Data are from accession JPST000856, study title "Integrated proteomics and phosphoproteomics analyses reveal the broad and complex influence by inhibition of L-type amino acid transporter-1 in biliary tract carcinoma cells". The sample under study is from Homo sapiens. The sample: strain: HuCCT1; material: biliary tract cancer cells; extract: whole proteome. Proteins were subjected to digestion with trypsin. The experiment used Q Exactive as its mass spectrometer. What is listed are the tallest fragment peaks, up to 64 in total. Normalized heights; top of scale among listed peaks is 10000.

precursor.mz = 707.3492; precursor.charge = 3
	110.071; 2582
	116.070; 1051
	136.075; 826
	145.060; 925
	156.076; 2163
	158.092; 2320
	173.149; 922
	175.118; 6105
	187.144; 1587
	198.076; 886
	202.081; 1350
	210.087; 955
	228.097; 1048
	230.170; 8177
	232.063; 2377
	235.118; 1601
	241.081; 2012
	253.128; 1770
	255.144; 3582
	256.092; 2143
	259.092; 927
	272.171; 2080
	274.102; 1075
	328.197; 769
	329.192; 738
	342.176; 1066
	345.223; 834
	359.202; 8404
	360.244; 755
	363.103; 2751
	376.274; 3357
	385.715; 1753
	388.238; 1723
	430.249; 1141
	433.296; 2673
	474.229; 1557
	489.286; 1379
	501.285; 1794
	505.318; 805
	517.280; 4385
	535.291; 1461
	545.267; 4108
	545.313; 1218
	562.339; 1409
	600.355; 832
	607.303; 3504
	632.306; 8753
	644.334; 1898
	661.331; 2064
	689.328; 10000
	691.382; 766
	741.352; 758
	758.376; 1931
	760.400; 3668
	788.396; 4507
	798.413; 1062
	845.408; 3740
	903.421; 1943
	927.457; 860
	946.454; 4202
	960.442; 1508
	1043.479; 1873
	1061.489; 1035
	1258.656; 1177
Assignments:
175.118: y1
272.171: y2
359.202: y3
474.229: y4
545.267: y5
644.334: y6
758.376: y7
845.408: y8
946.454: y9
388.238: b2
517.280: b3
632.306: b4
689.328: b5
788.396: b6
903.421: b7
960.442: b8
1061.489: b9
158.092: y1-NH3
255.144: y2-NH3
342.176: y3-NH3
741.352: y7-NH3
1043.479: b9-H2O
360.244: a2
489.286: a3
661.331: a5
760.400: a6
202.081: internal-SN
256.092: internal-N[+0.9840]GT-H2O
274.102: internal-N[+0.9840]GT
230.170: intact tag
Interpretation: [+229.1629]-GTEN[+0.9840]GVN[+0.9840]GTLTSNVADSPR
Confidence: secure
Mods: a TMT 6/10/11-plex tag on the N-terminus, deamidation on N4 and deamidation on N7 | Molecular formula: C83[13C]4H143N24[15N]O36 | Calculated mass: 2119.0232 Da | Mass error: +1.2 ppm | Matched intensity: 66% | Backbone bonds with an ion: 17 of 18 | From protein: Translocating chain-associated membrane protein 1 (TRAM1, Q15629) | Residues: 349-367 | Species: Homo sapiens | Order not shown by the fragments: G1-T2